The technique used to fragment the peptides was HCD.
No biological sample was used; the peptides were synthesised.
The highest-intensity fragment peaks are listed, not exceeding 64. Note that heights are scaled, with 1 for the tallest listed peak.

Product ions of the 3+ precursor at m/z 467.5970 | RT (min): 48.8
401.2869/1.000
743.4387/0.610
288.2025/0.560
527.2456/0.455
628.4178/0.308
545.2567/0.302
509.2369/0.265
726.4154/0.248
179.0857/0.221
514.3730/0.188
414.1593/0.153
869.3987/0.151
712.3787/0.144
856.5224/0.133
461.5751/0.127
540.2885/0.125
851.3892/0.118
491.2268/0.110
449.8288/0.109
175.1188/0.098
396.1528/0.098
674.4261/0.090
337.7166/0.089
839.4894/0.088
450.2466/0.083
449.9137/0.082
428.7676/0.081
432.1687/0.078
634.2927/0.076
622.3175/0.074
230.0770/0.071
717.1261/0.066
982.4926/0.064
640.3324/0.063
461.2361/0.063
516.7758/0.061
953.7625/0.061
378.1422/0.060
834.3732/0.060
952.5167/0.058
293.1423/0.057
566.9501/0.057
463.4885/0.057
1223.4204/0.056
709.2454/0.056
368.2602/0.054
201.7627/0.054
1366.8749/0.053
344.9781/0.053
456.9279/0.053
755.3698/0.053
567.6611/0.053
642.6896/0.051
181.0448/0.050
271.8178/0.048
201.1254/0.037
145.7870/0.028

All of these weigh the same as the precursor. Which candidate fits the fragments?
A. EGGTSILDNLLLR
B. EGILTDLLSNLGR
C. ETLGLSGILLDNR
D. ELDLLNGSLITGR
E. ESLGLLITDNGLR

A
Per candidate, the matched b and y ions number 10 for A, 1 for B, 2 for C, 1 for D and 2 for E.

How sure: high, 99%
Explained peaks:
y3 401.29
y6 743.44
y2 288.20
b6-H2O 527.25
y5 628.42
b6 545.26
y6-NH3 726.42
y4 514.37
b5-H2O 414.16
b9-H2O 869.40
y7 856.52
y1 175.12
y7-NH3 839.49
y7^2 428.77
b5 432.17
int. DN 230.08
b10-H2O 982.49
b7-H2O 640.33
int. SI 201.13